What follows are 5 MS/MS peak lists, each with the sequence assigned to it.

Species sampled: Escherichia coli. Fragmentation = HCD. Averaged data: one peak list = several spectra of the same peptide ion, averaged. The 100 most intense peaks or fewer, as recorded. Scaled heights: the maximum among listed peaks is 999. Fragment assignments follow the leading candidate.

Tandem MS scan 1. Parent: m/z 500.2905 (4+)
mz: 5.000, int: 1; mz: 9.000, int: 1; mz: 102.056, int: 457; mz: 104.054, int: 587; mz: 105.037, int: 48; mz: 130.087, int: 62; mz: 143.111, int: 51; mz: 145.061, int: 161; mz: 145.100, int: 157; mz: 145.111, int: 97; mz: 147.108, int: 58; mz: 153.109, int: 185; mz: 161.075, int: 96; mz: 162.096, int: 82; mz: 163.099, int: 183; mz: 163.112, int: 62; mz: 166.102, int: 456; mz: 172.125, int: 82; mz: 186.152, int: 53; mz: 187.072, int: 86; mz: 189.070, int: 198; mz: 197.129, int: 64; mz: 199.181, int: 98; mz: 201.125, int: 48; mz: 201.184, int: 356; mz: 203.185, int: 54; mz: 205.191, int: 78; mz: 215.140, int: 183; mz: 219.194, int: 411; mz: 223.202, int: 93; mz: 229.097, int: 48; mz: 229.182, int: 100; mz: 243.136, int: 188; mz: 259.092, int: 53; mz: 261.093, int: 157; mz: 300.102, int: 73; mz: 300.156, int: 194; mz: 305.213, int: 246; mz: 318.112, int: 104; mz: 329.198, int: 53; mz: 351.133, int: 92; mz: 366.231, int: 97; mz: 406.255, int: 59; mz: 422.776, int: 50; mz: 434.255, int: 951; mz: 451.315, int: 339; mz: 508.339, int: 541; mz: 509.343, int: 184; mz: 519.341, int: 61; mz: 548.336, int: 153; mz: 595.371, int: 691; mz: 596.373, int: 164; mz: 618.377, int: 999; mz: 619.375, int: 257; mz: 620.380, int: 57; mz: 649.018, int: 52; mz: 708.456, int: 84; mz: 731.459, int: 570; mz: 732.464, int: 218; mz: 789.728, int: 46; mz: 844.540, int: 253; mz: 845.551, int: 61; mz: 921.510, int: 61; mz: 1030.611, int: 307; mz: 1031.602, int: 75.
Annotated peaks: 451.32 is y(1) +K(itraq8), 508.34 is y(2) +G, 595.37 is y(3) +S, 708.46 is y(4) +I, 434.26 is b(1) +(itraq8)-E, 618.38 is b(3) +LA, 731.46 is b(4) +L, 844.54 is b(5) +L, 1030.61 is b(7) +EG, 406.26 is a(1), 519.34 is a(2), 145.06 is internal-SG, 161.08 is internal-GM-CO, 187.07 is internal-EG, 189.07 is internal-GM, 201.13 is internal-IS, 215.14 is internal-LE-CO, 243.14 is internal-LE, 261.09 is internal-ME, 300.10 is internal-EGM-H2O, 300.16 is internal-LEG, 318.11 is internal-EGM, 102.06 is immonium E, 104.05 is immonium M, 305.21 is tag ion, 509.34 is y(2) 13C, 596.37 is y(3) 13C, 619.38 is b(3) 13C, 620.38 is b(3) 13C2, 732.46 is b(4) 13C, 845.55 is b(5) 13C, 1031.60 is b(7) 13C
Candidate sequences: {"(itraq8)-ELALLEGMEISGK(itraq8)": "very strong"}
Elemental formula: C74[13C]14H152N20[15N]2O27S | Intensity explained: 71%

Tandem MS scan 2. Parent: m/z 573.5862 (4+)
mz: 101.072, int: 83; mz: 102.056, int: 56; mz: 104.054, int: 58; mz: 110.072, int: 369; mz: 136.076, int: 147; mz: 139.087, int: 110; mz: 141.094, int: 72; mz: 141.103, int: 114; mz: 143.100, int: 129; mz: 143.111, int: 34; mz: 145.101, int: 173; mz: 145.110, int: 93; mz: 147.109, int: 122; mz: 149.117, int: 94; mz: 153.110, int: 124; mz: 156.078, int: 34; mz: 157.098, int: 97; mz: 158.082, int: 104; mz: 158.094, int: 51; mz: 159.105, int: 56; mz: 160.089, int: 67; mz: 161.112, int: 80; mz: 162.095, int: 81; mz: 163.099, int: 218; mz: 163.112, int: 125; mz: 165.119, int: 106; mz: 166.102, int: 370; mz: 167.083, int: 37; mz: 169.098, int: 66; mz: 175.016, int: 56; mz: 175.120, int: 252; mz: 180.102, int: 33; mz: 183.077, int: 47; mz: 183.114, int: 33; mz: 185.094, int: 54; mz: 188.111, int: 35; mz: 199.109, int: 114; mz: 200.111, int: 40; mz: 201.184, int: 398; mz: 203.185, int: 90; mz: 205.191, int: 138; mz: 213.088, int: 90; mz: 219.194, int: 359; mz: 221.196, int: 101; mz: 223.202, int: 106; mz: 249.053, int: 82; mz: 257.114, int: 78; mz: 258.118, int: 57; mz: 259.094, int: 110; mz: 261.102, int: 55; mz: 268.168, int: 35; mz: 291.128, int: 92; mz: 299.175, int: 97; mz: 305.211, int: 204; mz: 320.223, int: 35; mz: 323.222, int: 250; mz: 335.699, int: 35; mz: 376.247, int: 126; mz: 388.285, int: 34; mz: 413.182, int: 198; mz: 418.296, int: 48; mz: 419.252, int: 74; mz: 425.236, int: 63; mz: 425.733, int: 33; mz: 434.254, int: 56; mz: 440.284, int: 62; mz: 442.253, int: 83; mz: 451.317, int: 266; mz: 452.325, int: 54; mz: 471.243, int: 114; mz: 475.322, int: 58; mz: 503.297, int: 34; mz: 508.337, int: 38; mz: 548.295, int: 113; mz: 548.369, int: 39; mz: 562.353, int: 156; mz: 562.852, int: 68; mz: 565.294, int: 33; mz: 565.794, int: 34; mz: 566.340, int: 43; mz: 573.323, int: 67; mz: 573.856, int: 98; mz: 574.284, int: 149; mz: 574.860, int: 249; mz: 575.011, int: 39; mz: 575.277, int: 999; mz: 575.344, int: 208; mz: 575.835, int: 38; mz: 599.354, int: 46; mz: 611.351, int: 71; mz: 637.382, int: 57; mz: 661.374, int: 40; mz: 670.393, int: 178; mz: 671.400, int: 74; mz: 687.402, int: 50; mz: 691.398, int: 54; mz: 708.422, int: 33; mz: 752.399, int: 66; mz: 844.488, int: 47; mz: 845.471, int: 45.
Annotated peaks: 451.32 is y(1) +K(itraq8), 611.35 is y(2) +C(cam), 376.25 is b(1) +(itraq8)-A, 475.32 is b(2) +V, 691.40 is b(4) +TD, 562.35 is b(5)++ +K(itraq8), 548.37 is a(3), 104.05 is immonium M, 305.21 is tag ion, 452.33 is y(1) 13C, 562.85 is b(5)++ 13C
Candidate sequences: {"(itraq8)-AVTDK(itraq8)PSLLM(ox)C(cam)K(itraq8)": "strong"}
Elemental formula: C79[13C]21H175N24[15N]3O28S2 | Intensity explained: 11%

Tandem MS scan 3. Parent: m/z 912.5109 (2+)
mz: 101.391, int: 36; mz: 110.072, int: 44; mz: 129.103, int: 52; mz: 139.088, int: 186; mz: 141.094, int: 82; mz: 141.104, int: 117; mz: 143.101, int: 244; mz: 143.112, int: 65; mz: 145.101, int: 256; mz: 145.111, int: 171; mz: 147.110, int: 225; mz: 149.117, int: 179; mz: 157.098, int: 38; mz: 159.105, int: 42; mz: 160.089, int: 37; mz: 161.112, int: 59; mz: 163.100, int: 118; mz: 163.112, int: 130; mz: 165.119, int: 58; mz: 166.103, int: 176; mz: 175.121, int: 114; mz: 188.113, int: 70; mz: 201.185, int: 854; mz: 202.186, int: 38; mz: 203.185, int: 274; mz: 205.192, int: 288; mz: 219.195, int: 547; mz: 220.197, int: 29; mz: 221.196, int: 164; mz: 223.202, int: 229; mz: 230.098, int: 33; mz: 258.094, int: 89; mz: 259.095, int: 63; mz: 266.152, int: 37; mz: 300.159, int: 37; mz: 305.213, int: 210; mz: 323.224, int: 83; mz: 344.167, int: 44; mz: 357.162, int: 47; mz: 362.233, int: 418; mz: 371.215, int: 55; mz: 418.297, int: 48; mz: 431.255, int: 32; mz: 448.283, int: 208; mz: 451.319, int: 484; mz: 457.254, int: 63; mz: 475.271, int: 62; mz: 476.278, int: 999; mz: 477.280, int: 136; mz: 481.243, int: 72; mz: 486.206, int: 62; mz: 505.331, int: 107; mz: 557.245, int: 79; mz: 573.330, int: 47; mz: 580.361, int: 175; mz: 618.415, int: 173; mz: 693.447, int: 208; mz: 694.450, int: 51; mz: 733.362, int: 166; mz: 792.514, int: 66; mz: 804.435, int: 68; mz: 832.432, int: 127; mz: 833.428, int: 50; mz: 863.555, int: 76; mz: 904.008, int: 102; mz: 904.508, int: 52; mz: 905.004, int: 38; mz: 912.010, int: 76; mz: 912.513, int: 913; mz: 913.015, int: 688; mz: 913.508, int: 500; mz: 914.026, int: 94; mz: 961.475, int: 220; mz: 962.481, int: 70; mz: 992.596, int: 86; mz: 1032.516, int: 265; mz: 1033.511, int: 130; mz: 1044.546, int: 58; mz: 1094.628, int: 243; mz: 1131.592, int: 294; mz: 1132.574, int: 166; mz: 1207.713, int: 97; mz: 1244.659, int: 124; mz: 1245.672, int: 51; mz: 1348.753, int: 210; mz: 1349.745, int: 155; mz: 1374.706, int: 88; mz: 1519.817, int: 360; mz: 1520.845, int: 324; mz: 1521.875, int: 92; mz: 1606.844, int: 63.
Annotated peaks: 451.32 is y(1) +K(itraq8), 580.36 is y(2) +E, 693.45 is y(3) +L, 792.51 is y(4) +V, 863.56 is y(5) +A, 992.60 is y(6) +E, 1348.75 is y(9) +PC(cam)V, 362.23 is b(1) +(itraq8)-G, 476.28 is b(2) +N, 573.33 is b(3) +P, 733.36 is b(4) +C(cam), 832.43 is b(5) +V, 961.48 is b(6) +E, 1032.52 is b(7) +A, 1131.59 is b(8) +V, 1244.66 is b(9) +L, 448.28 is a(2), 804.44 is a(5), 904.01 is precursor-NH3++, 912.51 is precursor++, 300.16 is internal-VEA, 357.16 is internal-PC(cam)V, 486.21 is internal-PC(cam)VE, 557.25 is internal-PC(cam)VEA, 305.21 is tag ion, 477.28 is b(2) 13C, 694.45 is y(3) 13C, 833.43 is b(5) 13C, 904.51 is precursor-NH3++ 13C, 905.00 is precursor-NH3++ 13C2, 913.02 is precursor++ 13C, 913.51 is precursor++ 13C2, 962.48 is b(6) 13C, 1033.51 is b(7) 13C, 1245.67 is b(9) 13C, 1349.75 is y(9) 13C
Candidate sequences: {"(itraq8)-GNPC(cam)VEAVLEK(itraq8)": "very strong"}
Elemental formula: C65[13C]14H134N20[15N]2O24S | Intensity explained: 50%

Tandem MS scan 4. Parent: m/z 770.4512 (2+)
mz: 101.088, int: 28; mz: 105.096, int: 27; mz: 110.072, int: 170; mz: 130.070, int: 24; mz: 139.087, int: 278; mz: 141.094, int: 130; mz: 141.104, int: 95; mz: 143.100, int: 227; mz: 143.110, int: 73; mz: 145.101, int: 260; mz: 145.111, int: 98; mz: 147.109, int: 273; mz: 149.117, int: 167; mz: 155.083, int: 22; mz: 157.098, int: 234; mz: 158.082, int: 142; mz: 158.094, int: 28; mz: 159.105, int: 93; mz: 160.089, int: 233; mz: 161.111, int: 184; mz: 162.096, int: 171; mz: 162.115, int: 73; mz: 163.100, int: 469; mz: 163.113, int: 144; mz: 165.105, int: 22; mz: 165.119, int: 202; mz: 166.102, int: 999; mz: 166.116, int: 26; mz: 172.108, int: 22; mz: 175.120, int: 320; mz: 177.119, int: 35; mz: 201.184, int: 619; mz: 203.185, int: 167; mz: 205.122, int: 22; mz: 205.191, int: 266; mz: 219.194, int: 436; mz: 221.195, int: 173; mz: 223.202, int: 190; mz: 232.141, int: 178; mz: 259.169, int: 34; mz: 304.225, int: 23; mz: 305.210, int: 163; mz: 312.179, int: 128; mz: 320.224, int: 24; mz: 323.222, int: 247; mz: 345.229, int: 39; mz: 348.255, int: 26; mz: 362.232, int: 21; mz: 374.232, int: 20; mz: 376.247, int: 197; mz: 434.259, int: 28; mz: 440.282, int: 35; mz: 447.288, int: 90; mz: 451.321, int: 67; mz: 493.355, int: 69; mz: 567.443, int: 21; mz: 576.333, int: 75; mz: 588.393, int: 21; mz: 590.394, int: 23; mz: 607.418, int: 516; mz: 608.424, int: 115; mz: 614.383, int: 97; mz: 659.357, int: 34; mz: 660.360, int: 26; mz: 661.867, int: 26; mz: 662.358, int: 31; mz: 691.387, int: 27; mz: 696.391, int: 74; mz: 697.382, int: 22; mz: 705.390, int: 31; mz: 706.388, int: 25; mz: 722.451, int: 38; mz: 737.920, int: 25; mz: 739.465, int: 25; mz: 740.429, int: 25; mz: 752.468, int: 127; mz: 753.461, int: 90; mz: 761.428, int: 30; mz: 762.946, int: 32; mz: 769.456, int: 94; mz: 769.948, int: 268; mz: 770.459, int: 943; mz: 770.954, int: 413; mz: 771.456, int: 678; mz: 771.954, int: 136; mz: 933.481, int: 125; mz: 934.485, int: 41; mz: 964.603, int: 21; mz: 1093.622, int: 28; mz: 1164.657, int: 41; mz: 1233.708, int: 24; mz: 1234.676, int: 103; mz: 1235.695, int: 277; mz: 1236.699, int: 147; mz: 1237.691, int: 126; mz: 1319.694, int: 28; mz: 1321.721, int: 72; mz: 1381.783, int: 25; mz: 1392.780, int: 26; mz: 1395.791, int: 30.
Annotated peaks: 175.12 is y(1) +R, 607.42 is y(2) +K(itraq8), 722.45 is y(3) +N(deam), 1093.62 is y(6) +EEL, 1164.66 is y(7) +A, 376.25 is b(1) +(itraq8)-A, 447.29 is b(2) +A, 576.33 is b(3) +E, 933.48 is b(6) +ELN(deam), 158.09 is y(1)-NH3, 590.39 is y(2)-NH3, 348.26 is a(1), 770.46 is precursor++, 305.21 is tag ion, 608.42 is y(2) 13C, 770.95 is precursor++ 13C, 771.46 is precursor++ 13C2, 771.95 is precursor++ 13C3, 934.49 is b(6) 13C
Candidate sequences: {"(itraq8)-AAEELN(deam)K(itraq8)R": "strong"}
Elemental formula: C52[13C]14H114N18[15N]2O21 | Intensity explained: 29%

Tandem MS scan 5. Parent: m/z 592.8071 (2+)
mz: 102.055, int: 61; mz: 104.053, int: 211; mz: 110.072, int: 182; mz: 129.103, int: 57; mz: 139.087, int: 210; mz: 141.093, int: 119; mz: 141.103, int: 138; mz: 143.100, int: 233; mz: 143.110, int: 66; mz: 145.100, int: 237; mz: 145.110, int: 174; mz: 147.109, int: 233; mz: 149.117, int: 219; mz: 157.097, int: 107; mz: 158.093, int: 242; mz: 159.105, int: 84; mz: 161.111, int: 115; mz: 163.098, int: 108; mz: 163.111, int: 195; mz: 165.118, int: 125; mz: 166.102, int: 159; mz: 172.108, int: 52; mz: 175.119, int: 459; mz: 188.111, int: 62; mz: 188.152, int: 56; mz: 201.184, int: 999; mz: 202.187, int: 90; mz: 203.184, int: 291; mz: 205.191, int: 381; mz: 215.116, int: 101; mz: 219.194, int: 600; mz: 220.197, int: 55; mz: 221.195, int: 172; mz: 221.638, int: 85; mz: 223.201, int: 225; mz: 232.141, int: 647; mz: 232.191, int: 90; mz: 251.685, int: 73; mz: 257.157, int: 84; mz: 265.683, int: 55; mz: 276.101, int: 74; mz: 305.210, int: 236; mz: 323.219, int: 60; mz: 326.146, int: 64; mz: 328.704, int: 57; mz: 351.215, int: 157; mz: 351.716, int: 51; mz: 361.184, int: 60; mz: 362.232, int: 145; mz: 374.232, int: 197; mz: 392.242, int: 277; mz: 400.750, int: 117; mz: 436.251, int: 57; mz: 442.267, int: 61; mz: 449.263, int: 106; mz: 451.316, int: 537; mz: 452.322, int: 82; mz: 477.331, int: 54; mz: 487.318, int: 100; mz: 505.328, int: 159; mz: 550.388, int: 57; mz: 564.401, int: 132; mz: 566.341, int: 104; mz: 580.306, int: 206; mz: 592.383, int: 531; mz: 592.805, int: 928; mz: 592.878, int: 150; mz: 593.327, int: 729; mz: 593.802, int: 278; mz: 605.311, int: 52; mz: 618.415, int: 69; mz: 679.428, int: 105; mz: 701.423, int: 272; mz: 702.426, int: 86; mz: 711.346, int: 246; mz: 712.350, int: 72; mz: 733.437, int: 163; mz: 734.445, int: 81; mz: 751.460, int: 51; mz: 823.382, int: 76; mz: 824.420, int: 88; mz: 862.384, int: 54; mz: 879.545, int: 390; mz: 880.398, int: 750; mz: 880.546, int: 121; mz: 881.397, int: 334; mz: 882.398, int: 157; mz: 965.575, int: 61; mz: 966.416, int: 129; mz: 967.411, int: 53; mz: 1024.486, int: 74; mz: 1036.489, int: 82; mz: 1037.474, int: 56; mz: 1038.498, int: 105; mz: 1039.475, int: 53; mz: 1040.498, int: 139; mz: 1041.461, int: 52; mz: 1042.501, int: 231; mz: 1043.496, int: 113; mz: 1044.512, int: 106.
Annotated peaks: 175.12 is y(1) +R, 232.14 is y(2) +G, 361.18 is y(3) +E, 605.31 is y(5) +MI, 823.38 is y(7) +SM, 362.23 is b(1) +(itraq8)-G, 449.26 is b(2) +S, 580.31 is b(3) +M, 711.35 is b(4) +M, 824.42 is b(5) +I, 158.09 is y(1)-NH3, 215.12 is y(2)-NH3, 592.81 is precursor++, 102.06 is immonium E, 104.05 is immonium M, 305.21 is tag ion, 712.35 is b(4) 13C
Candidate sequences: {"(itraq8)-GSMMIEGR": "very strong"}
Elemental formula: C41[13C]7H85N14[15N]O15S2 | Intensity explained: 22%